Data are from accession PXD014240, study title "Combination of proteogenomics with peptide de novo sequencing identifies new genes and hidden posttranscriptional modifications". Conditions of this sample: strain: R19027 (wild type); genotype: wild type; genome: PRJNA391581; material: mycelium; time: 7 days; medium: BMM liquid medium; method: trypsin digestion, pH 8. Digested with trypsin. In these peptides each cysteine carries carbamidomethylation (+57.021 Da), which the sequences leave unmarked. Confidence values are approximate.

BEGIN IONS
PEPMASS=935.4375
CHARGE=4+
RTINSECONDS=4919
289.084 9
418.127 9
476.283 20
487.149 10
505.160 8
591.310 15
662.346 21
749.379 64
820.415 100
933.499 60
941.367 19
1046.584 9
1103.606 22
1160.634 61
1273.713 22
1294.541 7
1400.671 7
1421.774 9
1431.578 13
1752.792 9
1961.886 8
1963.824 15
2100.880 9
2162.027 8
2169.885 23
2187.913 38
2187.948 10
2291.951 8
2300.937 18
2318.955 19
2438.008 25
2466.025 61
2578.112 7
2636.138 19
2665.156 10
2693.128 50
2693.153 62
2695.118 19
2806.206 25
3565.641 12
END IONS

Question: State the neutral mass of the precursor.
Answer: Using (m/z − 1.00728) × 4, the mass is 3737.721 Da.

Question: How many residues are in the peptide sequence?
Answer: 37 amino acid residues.

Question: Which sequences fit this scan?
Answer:
1. (ac)-MDESLDAHPGAAGHFGAEGAHSMFLGGLLASADTISR, confident

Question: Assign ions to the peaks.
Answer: b2 (289.084), b3 (418.127), y4 (476.283), b4-H2O (487.149), b4 (505.160), y5 (591.310), y6 (662.346), y7 (749.379), y8 (820.415), y9 (933.499), b8 (941.367), y10 (1046.584), y11 (1103.606), y12 (1160.634), y13 (1273.713), b13 (1294.541), b20 (1963.824), b21 (2100.880), b22 (2187.913), b23-H2O (2300.937), b23 (2318.955), b24 (2466.025), b26 (2636.138), a27 (2665.156), b27 (2693.153)

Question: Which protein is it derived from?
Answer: Uncharacterized protein (SMACR_03336, A0A8S8ZG01), residues 1 to 37.